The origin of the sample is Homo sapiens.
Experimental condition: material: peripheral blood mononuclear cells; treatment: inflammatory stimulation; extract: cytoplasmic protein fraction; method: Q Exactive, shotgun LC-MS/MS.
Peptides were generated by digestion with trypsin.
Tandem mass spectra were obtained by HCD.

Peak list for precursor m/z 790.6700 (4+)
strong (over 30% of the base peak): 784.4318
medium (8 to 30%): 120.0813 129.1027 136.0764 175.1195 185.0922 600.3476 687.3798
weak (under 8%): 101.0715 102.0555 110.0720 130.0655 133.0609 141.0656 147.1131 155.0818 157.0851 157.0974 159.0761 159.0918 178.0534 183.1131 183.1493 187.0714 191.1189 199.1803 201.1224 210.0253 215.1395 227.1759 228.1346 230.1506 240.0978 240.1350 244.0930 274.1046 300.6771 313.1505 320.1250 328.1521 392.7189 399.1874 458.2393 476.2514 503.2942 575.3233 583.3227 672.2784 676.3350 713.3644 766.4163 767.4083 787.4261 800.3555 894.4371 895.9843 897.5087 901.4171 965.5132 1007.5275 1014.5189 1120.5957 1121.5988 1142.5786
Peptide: AFKEVFGDLLLTKPTEASADQ[+0.9840]LPSPSQLR
ID confidence: 60%
Competing matches: AFKEVFGDLLLTKPTEASADQLPSPSQLR picked at isotope +1 (30%)
Either deamidation, or the instrument picked a heavier isotope.
Neutral mass: 3158.651 Da
Identified fragments (top candidate): 175.1195 = y1 | 503.2942 = y4 | 600.3476 = y5 | 300.6771 = y5^2+ | 687.3798 = y6 | 784.4318 = y7 | 392.7189 = y7^2+ | 897.5087 = y8 | 476.2514 = b4 | 575.3233 = b5 | 894.4371 = b8 | 1007.5275 = b9 | 1120.5957 = b10 | 583.3227 = y5-17 | 766.4163 = y7-18 | 767.4083 = y7-17 | 458.2393 = b4-18 | 965.5132 = b18-18^2+ | 191.1189 = a2 | 141.0656 = AS-18 internal | 157.0974 = PS-28 internal | 159.0761 = AS internal | 185.0922 = PS internal | 187.0714 = AD internal | 199.1803 = LL-28 internal | 215.1395 = LT internal | 227.1759 = LL internal | 230.1506 = TK internal | 274.1046 = SAD internal | 313.1505 = PSQ internal | 320.1250 = FGD internal | 328.1521 = PTE internal | 399.1874 = PTEA internal | 101.0715 = imm Q | 102.0555 = imm E | 120.0813 = imm F | 1121.5988 = b10 iso1